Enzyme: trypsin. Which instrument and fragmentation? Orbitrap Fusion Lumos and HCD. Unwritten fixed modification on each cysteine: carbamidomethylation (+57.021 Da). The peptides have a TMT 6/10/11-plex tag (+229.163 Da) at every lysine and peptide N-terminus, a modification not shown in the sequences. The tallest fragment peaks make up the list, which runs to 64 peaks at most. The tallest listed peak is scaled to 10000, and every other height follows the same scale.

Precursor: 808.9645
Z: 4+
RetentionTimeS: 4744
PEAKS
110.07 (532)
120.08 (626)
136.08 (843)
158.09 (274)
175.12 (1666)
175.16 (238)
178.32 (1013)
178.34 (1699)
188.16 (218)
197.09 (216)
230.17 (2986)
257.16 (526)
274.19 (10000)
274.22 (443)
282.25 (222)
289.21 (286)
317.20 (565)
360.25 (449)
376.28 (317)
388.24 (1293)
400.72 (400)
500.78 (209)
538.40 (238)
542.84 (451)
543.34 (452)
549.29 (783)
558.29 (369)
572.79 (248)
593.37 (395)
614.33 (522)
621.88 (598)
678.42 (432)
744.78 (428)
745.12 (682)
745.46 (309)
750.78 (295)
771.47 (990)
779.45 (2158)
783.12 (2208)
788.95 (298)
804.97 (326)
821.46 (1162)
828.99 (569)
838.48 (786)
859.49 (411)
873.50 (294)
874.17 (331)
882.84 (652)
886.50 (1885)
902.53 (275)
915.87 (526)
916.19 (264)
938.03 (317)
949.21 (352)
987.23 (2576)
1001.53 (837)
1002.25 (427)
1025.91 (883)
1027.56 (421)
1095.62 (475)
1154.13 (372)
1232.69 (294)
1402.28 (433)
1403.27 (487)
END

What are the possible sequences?
SAPELKTGISDVFAKN[+0.9840]DLAVVDVR, secure

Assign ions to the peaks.
imm. F 120.08, y1-NH3 158.09, y1 175.12, whole tag 230.17, y2-NH3 257.16, y2 274.19, a1 289.21, b1 317.20, a2 360.25, b2 388.24, b6^2 542.84, b6^2+i 543.34, b7^2 593.37, b4 614.33, b8^2 621.88, b9^2 678.42, b15^3 744.78, b15^3+i 745.12, y7 771.47, b11^2 779.45, b16^3 783.12, y12^2 788.95, b17^3 821.46, b12^2 828.99, y13^2 838.48, b19^3 882.84, y8 886.50, b13^2 902.53, b20^3 915.87, b14^2 938.03, y22^3 949.21, b22^3 987.23, y9 1001.53

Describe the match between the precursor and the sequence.
Referenced to the computed m/z of 808.9654, the error is -1.1 ppm.

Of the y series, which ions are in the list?
y1, y2, y7, y8, y9, y12, y13 and y22.

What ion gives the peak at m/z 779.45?
m/z 779.45 = b11^2; the first 11 residues (SAPELKTGISD), charge 2+.